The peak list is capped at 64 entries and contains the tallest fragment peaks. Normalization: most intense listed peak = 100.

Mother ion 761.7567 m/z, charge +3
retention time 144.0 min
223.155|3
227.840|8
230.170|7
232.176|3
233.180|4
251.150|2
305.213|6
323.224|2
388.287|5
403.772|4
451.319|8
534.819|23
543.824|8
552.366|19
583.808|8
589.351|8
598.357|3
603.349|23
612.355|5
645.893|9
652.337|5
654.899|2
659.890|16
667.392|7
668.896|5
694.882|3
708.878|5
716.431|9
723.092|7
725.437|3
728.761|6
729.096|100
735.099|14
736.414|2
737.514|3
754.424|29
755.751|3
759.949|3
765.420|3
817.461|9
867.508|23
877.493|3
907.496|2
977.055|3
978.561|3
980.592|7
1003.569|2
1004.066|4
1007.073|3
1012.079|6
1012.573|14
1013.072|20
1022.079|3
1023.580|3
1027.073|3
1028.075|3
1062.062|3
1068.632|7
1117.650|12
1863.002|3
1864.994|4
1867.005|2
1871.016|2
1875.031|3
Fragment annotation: [(223.155, "internal HL-28"), (251.150, "internal HL"), (305.213, "whole tag"), (403.772, "b(2)-98^2+"), (451.319, "y(1)"), (534.819, "b(4)-98^2+"), (552.366, "y(2)"), (583.808, "b(4)^2+"), (603.349, "b(5)-98^2+"), (652.337, "b(5)^2+"), (659.890, "b(6)-98^2+"), (667.392, "y(3)"), (708.878, "b(6)^2+"), (716.431, "b(7)-98^2+"), (729.096, "precursor-98^3+"), (736.414, "y(4)-18"), (737.514, "b(1)"), (754.424, "y(4)"), (755.751, "precursor-18^3+"), (759.949, "b(8)-98^2+"), (765.420, "b(7)^2+"), (817.461, "b(9)-98^2+"), (867.508, "y(5)"), (980.592, "y(6)"), (1023.580, "a(3)"), (1068.632, "b(4)-98"), (1117.650, "y(7)")]
Top candidate: [TMTpro]-K[TMTpro]S[Phospho]FDHLISDTK[TMTpro] (prob. 99%)
Elemental formula: C81[13C]21H167N18[15N]6O31P; Error: -0.5 ppm; Explained intensity: 64%; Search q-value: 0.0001; Measured neutral mass: 2282.248 Da; Order taken from the database: S2-D4

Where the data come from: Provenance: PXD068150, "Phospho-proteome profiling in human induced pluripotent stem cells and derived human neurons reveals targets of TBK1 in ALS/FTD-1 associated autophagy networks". This one is from Homo sapiens. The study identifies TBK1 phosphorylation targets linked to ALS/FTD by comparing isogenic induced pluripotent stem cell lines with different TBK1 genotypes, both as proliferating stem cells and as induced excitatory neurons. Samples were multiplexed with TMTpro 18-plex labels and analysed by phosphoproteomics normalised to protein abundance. Experimental condition: method: TMTpro 18-plex, Orbitrap HCD MS2. Proteins were digested with trypsin. Ions fragmented via HCD.